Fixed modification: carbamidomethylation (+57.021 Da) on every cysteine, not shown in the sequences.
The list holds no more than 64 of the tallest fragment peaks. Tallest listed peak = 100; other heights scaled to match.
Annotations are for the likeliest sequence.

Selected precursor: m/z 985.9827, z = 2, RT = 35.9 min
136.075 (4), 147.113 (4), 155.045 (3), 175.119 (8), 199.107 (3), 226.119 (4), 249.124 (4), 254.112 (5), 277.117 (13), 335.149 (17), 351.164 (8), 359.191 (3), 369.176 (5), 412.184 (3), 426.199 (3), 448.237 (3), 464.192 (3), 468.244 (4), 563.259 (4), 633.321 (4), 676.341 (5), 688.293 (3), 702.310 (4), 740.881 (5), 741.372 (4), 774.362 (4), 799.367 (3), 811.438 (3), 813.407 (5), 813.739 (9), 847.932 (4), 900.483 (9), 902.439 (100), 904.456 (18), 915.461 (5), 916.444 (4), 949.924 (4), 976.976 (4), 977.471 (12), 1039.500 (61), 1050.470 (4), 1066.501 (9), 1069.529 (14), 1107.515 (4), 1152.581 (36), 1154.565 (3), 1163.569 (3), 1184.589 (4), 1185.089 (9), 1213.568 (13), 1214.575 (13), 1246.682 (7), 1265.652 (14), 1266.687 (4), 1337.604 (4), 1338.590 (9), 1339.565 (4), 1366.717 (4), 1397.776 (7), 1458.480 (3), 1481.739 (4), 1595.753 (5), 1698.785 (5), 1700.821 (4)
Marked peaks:
175.119: y1+
249.124: a2+
277.117: b2+
335.149: y2+
464.192: y3+
563.259: y4+
676.341: y5+
688.293: b6-H2O+
741.372: y12++
847.932: y14++
902.439: y7+
976.976: prec-H2O++
977.471: prec-NH3++
1039.500: y8+
1069.529: b9+
1152.581: y9+
1265.652: y10+
1366.717: y11+
1481.739: y12+
Peptide call: FEVNN[Deamidated]TILHPEIVECR
Posterior probability: 85%
Close rivals: FEVN[Deamidated]NTILHPEIVECR, probability 10%
PTMs: deamidation on N5; Elemental formula: C86H135N23O28S; Theoretical neutral mass: 1969.9568 Da; Error: -3.0 ppm; Explained intensity: 56%; Cleavages seen: 12 of 15; Source protein: Xaa-Pro dipeptidase (PEPD, P12955); Organism: Homo sapiens; Observed mass: 1969.951 Da

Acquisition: Material from Homo sapiens was analysed. Fragmentation by HCD.